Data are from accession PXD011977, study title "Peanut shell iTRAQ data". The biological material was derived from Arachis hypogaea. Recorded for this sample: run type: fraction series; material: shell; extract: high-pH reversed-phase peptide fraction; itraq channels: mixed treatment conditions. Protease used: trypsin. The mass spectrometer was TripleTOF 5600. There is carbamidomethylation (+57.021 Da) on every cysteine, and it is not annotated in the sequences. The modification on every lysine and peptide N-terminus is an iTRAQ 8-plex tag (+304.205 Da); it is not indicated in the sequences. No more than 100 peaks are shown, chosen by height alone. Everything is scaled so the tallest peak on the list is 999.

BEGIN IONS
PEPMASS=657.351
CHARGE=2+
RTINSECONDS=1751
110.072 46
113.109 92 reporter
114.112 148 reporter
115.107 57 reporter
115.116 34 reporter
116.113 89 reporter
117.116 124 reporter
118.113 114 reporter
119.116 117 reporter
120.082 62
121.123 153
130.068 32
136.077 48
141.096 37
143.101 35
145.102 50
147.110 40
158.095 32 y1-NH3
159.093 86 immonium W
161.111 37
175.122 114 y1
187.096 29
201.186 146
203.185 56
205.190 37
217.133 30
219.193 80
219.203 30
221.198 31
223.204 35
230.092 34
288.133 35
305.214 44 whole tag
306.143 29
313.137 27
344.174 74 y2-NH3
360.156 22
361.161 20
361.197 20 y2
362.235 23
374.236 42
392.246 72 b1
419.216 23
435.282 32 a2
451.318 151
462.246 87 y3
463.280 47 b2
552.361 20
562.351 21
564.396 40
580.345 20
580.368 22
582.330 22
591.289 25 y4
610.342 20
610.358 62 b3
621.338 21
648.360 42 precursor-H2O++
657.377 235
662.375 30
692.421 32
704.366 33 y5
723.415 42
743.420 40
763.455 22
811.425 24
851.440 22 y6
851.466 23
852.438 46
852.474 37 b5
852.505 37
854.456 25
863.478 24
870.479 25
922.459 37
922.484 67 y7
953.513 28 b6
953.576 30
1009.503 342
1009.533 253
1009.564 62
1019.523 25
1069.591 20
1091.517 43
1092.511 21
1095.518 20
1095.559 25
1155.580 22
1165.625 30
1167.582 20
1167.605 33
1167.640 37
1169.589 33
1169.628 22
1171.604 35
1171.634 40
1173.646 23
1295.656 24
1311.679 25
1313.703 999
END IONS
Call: SAFLETWR
P(correct): 99%
Molecular formula: C54[13C]7H92N15[15N]O16 | Share of listed intensity explained: 28% | Cleavages seen: 7 of 7